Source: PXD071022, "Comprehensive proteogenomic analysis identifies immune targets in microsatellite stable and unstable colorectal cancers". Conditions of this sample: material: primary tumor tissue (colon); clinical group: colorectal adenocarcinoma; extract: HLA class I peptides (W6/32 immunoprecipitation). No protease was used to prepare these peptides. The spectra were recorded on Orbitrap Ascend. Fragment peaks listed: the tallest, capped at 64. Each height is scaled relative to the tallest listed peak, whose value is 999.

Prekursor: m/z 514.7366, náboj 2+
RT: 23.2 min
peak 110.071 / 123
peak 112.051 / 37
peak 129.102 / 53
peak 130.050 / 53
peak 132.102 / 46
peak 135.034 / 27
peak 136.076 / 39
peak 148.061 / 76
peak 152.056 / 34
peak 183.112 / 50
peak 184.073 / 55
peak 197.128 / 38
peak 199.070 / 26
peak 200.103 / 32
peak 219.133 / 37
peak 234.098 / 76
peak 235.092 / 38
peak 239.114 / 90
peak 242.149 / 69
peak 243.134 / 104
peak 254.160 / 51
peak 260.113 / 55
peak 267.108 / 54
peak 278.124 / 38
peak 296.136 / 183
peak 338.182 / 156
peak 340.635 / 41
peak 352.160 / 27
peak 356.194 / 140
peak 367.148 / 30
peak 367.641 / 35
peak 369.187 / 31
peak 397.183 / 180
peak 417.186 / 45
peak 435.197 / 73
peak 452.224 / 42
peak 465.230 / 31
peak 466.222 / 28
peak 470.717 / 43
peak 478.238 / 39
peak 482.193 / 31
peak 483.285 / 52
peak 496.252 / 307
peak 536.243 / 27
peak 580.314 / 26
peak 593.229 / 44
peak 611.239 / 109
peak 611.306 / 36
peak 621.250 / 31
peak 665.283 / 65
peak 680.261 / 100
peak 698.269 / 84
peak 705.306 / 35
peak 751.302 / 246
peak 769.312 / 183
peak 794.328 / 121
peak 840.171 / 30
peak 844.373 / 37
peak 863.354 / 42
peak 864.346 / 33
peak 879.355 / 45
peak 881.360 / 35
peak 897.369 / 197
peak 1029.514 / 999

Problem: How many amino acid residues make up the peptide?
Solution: Length: 9 residues.

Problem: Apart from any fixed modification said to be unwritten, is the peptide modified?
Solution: None to report.

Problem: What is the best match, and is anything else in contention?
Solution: EHSQESAQL
Reliability: very strong, 99%
Lower-ranked matches: none close

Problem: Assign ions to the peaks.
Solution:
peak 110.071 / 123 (imm(H))
peak 112.051 / 37 (n/a)
peak 129.102 / 53 (n/a)
peak 130.050 / 53 (n/a)
peak 132.102 / 46 (y1)
peak 135.034 / 27 (n/a)
peak 136.076 / 39 (n/a)
peak 148.061 / 76 (n/a)
peak 152.056 / 34 (n/a)
peak 183.112 / 50 (n/a)
peak 184.073 / 55 (n/a)
peak 197.128 / 38 (n/a)
peak 199.070 / 26 (n/a)
peak 200.103 / 32 (n/a)
peak 219.133 / 37 (n/a)
peak 234.098 / 76 (n/a)
peak 235.092 / 38 (n/a)
peak 239.114 / 90 (a2)
peak 242.149 / 69 (y2-H2O)
peak 243.134 / 104 (y2-NH3)
peak 254.160 / 51 (n/a)
peak 260.113 / 55 (n/a)
peak 267.108 / 54 (b2)
peak 278.124 / 38 (n/a)
peak 296.136 / 183 (n/a)
peak 338.182 / 156 (n/a)
peak 340.635 / 41 (b6-H2O++)
peak 352.160 / 27 (n/a)
peak 356.194 / 140 (n/a)
peak 367.148 / 30 (n/a)
peak 367.641 / 35 (n/a)
peak 369.187 / 31 (n/a)
peak 397.183 / 180 (n/a)
peak 417.186 / 45 (n/a)
peak 435.197 / 73 (n/a)
peak 452.224 / 42 (n/a)
peak 465.230 / 31 (n/a)
peak 466.222 / 28 (n/a)
peak 470.717 / 43 (n/a)
peak 478.238 / 39 (n/a)
peak 482.193 / 31 (b4)
peak 483.285 / 52 (n/a)
peak 496.252 / 307 (n/a)
peak 536.243 / 27 (n/a)
peak 580.314 / 26 (n/a)
peak 593.229 / 44 (b5-H2O)
peak 611.239 / 109 (b5)
peak 611.306 / 36 (n/a)
peak 621.250 / 31 (n/a)
peak 665.283 / 65 (n/a)
peak 680.261 / 100 (b6-H2O)
peak 698.269 / 84 (b6)
peak 705.306 / 35 (n/a)
peak 751.302 / 246 (b7-H2O)
peak 769.312 / 183 (b7)
peak 794.328 / 121 (n/a)
peak 840.171 / 30 (n/a)
peak 844.373 / 37 (n/a)
peak 863.354 / 42 (n/a)
peak 864.346 / 33 (n/a)
peak 879.355 / 45 (b8-H2O)
peak 881.360 / 35 (n/a)
peak 897.369 / 197 (b8)
peak 1029.514 / 999 (n/a)

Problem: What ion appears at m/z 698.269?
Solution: At m/z 698.269 the ion is b6, which denotes the first 6 residues (EHSQES), charge 1+.

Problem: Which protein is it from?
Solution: Kinesin-like protein KIFC3 (KIFC3, Q9BVG8), residues 172 to 180.